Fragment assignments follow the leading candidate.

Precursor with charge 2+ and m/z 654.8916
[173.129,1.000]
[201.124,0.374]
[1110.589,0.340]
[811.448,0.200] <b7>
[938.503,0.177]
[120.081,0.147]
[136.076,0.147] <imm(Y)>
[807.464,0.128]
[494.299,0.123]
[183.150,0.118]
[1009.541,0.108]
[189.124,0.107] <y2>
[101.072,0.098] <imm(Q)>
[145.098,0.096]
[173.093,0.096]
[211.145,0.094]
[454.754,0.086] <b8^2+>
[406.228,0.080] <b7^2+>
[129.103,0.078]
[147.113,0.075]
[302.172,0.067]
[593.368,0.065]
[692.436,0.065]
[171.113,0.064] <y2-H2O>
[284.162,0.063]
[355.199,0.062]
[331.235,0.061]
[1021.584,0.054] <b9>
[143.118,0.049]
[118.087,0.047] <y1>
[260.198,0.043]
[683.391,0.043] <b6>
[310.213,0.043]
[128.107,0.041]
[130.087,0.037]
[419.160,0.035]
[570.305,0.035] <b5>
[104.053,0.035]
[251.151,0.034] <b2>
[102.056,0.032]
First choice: LHVGYLQPLVAV
Assignment confidence: 0.99
Mods: none
Molecular formula: C63H101N15O15
Monoisotopic mass: 1307.7602 Da
Mass error: +6.5 ppm
Share of listed intensity explained: 21%
Bond coverage: 8 of 11
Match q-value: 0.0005
Observed mass: 1307.769 Da

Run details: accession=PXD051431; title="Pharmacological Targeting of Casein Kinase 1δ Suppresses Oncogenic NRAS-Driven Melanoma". Sample source (organism): Homo sapiens. The study asks how oncogenic NRAS Q61 mutants are stabilised in melanoma and identifies CK1δ and the deubiquitinase USP46 as regulators. Tandem affinity purification coupled to mass spectrometry was used to find interactors of FLAG-S-tagged NRAS Q61R and USP46, compared with an empty vector control, in melanoma cells. The sample: strain: SK-MEL-103; material: cells; treatment: bait: FLAG-S-NRAS Q61R; extract: tandem affinity purification (anti-FLAG then S-protein). enzyme=trypsin. Acquired on Q Exactive with HCD.